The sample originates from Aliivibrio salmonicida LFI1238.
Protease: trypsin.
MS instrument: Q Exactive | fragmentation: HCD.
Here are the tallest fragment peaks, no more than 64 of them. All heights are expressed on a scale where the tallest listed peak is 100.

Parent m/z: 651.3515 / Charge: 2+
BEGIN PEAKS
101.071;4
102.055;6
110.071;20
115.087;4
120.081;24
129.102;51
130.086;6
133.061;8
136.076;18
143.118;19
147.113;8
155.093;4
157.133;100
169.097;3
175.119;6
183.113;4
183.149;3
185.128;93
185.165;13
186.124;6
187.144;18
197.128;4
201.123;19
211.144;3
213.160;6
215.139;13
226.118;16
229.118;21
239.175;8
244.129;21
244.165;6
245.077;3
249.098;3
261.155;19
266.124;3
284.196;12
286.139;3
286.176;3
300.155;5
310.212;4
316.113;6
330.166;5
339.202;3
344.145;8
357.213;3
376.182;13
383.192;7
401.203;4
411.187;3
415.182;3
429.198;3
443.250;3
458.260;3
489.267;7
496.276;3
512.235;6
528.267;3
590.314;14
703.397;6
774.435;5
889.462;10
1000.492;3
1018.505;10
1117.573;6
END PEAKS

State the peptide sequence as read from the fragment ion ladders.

Precursor m/z = 651.3515, charge = 2+, neutral mass = 1300.688 Da.

y series | from C-terminus | start H2O + H+ (19.018):
y1 133.061: +114.043 = N
y2 261.155: +128.094 = K
y3 376.182: +115.027 = D
y4 489.267: +113.085 = L/I
y5 590.314: +101.047 = T
y6 703.397: +113.083 = L/I
y7 774.435: +71.038 = A
y8 889.462: +115.027 = D
y9 1018.505: +129.043 = E
y10 1117.573: +99.068 = V
From the end of the y ladder to the whole peptide (MH+): 184.12 = a gap, perhaps A + L/I

For the b series, read from the N-terminus and start from a proton (1.007):
b2 185.128: +184.121 = a gap, perhaps A + L/I
b3 284.196: +99.068 = V
b5 528.267: +244.071 = a gap, perhaps D + E, or M(+15.99) + P

The steps fix <184.121>VEDALTLDKN, where a mass stands for residues that they leave open. Any L could be I.

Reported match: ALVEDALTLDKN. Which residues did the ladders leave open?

184.121 Da is AL, whose residues add up to 184.121.
Peptide mass: 1300.687 Da (calculated).

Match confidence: 99%
Fragment assignments: y1 +N at 133.061, y2 +K at 261.155, y3 +D at 376.182, y4 +L at 489.267, y5 +T at 590.314, y6 +L at 703.397, y7 +A at 774.435, y8 +D at 889.462, y9 +E at 1018.505, y10 +V at 1117.573, b2 +AL at 185.128, b3 +V at 284.196, b5 +ED at 528.267, y2-NH3 at 244.129, y9-H2O at 1000.492, a2 at 157.133, internal-LV-CO at 185.165, internal-LT-CO at 187.144, internal-LT-H2O at 197.128, internal-VE-CO at 201.123, internal-LV at 213.160, internal-LT at 215.139, internal-VE at 229.118, internal-ED at 245.077, internal-ALT at 286.176, internal-DAL at 300.155, internal-EDA at 316.113, internal-TLD at 330.166, internal-VED at 344.145, internal-LDK at 357.213, internal-DALT at 401.203, internal-VEDA at 415.182, internal-EDAL at 429.198, internal-LTLD at 443.250, internal-TLDK at 458.260, imm. E at 102.055